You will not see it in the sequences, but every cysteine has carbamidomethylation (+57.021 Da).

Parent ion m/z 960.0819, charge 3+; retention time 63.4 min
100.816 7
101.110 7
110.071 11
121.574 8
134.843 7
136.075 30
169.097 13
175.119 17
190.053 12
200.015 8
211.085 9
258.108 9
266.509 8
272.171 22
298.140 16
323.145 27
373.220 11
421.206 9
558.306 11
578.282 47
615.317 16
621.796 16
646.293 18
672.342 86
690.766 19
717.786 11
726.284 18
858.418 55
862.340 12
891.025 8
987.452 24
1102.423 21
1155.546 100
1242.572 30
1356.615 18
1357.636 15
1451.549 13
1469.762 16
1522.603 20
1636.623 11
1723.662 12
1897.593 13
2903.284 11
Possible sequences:
1. NAHPPEPDEDYDAANSPAEWGGGQTPR | 99%
Modified residues: none | Chemical formula: C122H172N36O46 | Monoisotopic mass: 2877.2226 Da | Bond coverage: 16 of 26 | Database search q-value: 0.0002 | Measured neutral mass: 2877.224 Da | Order not fixed by the main ion series: N1-H3, P4-E6, P7-D10, Y11-D12, P17-A18, G23-Q24
Fragment annotation: y11 at 1155.546, y7 at 672.342, y8 at 858.418, y11 2+ at 578.282, imm. Y at 136.075, y12 at 1242.572, b3 at 323.145, y9 at 987.452, y2 at 272.171, b10 at 1102.423, b14 at 1522.603, b12 2+ at 690.766, y13 at 1356.615, b6 at 646.293, b13 2+ at 726.284, y1 at 175.119, y12 2+ at 621.796, int. PAE at 298.140, y6 at 615.317, int. PA at 169.097, b13 at 1451.549, b16 2+ at 862.340, b16 at 1723.662, b15 at 1636.623, y3 at 373.220, y5 at 558.306, b13-NH3 2+ at 717.786, imm. H at 110.071, int. DAA at 258.108, y8-NH3 2+ at 421.206

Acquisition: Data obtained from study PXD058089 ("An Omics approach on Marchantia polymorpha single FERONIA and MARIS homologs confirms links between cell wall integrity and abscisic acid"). Sample from Marchantia polymorpha. The peptides come from proteins digested with trypsin. Which instrument and fragmentation? Q Exactive Plus and HCD.